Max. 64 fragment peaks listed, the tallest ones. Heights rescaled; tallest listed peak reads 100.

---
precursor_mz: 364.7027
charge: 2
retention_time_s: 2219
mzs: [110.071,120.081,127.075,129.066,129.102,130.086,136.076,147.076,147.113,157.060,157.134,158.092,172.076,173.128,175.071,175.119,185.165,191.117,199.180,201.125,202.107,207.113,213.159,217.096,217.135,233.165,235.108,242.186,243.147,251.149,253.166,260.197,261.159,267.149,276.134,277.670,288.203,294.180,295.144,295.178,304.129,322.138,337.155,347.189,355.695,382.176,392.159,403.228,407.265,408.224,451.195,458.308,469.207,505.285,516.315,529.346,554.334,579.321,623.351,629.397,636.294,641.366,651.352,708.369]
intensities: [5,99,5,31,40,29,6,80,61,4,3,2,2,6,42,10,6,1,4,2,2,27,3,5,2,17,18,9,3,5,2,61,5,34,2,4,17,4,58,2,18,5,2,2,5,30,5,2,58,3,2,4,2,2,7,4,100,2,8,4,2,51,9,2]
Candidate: SSFFIK
Confidence: 98%
Mods: none
Formula: C36H53N7O9
Explained intensity: 83%
Taxon: Homo sapiens
Precursor neutral mass: 727.391 Da
Order not shown by the fragments: none
Peak assignments: 147.113 [y1] | 260.197 [y2] | 407.265 [y3] | 554.334 [y4] | 277.670 [y4^2+] | 641.366 [y5] | 175.071 [b2] | 322.138 [b3] | 469.207 [b4] | 129.102 [y1-H2O] | 130.086 [y1-NH3] | 242.186 [y2-H2O] | 623.351 [y5-H2O] | 157.060 [b2-H2O] | 304.129 [b3-H2O] | 451.195 [b4-H2O] | 147.076 [a2] | 355.695 [precursor-H2O^2+] | 207.113 [int SF-CO] | 217.096 [int SF-H2O] | 233.165 [int FI-CO] | 235.108 [int SF] | 261.159 [int FI] | 267.149 [int FF-CO] | 295.144 [int FF] | 382.176 [int SFF] | 120.081 [imm(F)]

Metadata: Sample species: Homo sapiens. The digestion used trypsin. Fragmentation | HCD.